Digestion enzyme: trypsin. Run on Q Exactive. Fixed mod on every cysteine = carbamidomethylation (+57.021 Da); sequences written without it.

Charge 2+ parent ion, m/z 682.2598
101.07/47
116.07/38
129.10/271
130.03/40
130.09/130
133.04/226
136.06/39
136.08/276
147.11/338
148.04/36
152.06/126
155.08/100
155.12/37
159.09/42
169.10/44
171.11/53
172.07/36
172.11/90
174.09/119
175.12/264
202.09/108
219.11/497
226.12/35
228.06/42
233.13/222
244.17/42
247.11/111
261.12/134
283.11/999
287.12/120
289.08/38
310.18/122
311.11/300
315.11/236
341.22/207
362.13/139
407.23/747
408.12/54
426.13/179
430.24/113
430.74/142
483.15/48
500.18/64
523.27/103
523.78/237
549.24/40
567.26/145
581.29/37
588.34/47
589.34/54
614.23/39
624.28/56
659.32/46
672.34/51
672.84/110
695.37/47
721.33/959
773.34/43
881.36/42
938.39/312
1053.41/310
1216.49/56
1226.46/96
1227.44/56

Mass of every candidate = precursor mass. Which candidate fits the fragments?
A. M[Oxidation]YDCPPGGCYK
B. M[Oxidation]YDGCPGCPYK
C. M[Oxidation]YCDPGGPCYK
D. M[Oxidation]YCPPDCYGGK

Final answer: B, M[Oxidation]YDGCPGCPYK. The b and y ion matches total 7 for A, 13 for B, 7 for C and 4 for D.

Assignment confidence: 99%
What each peak is: 129.10 = y1-H2O; 130.09 = y1-NH3; 133.04 = imm(C(cam)); 136.08 = imm(Y); 147.11 = y1; 155.08 = internal PG; 233.13 = internal PY-CO; 247.11 = b2-CH4SO; 261.12 = internal PY; 283.11 = a2; 310.18 = y2; 311.11 = b2; 315.11 = internal GCP; 362.13 = b3-CH4SO; 407.23 = y3; 408.12 = b3-H2O; 426.13 = b3; 483.15 = b4; 567.26 = y4; 624.28 = y5; 721.33 = y6; 881.36 = y7; 938.39 = y8; 1053.41 = y9; 1216.49 = y10